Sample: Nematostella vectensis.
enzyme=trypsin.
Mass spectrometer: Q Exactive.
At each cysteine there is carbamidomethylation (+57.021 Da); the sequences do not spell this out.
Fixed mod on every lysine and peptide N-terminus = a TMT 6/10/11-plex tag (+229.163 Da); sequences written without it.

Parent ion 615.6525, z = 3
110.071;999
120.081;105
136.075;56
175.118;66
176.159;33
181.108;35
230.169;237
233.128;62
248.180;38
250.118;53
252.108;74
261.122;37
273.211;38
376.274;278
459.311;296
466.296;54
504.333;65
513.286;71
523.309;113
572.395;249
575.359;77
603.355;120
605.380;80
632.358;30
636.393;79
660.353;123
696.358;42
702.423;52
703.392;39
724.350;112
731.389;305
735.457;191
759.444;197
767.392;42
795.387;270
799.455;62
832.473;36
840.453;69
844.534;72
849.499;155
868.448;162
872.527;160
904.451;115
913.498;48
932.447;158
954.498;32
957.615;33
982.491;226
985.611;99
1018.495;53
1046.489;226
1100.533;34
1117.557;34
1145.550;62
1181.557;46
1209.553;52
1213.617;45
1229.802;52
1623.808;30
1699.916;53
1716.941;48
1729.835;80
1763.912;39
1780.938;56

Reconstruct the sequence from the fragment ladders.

The precursor at m/z 615.6525, charge 3+, has a neutral mass of 1843.936 Da.

y ladder, starting at 19.018 for water plus a proton, read from the C-terminus:
y1 376.274: +357.256 = K(+229.16)
y2 523.309: +147.035 = M(+15.99)
y3 636.393: +113.084 = L/I
y4 799.455: +163.062 = Y
y5 913.498: +114.043 = N
Taking the last y ion from MH+ leaves 931.44 = a gap, not read here

b fragments, read from the N-terminus, starting with one proton (1.007):
b? 724.350: +723.343 = a gap, not read here
b? 795.387: +71.037 = A
b? 932.447: +137.060 = H
b? 1046.489: +114.042 = N
b? 1209.553: +163.064 = Y
Mass difference, last b ion to MH+ minus H2O: 617.38 = a gap, not read here

These steps get as far as [723.343]AHNYLM[Oxidation]K, leaving the gaps open. Read L as L or I.

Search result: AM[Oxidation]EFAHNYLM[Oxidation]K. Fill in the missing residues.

[TMT6plex]-AM[Oxidation]EF accounts for the 723.343 gap (calc. 723.346).
Total: 1843.937 Da calculated, 1843.936 Da from the precursor.

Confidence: 99%
Fragment matches: [(376.27, "y1"), (523.31, "y2"), (636.39, "y3"), (799.46, "y4"), (913.50, "y5"), (724.35, "b4"), (795.39, "b5"), (932.45, "b6"), (1046.49, "b7"), (1209.55, "b8"), (459.31, "y2-CH4SO"), (572.40, "y3-CH4SO"), (735.46, "y4-CH4SO"), (849.50, "y5-CH4SO"), (513.29, "b3-CH4SO"), (660.35, "b4-CH4SO"), (731.39, "b5-CH4SO"), (868.45, "b6-CH4SO"), (982.49, "b7-CH4SO"), (1145.55, "b8-CH4SO"), (273.21, "a1"), (696.36, "a4"), (767.39, "a5"), (904.45, "a6"), (1018.50, "a7"), (1181.56, "a8"), (110.07, "Imm-H"), (120.08, "Imm-F"), (136.08, "Imm-Y"), (230.17, "intact tag")]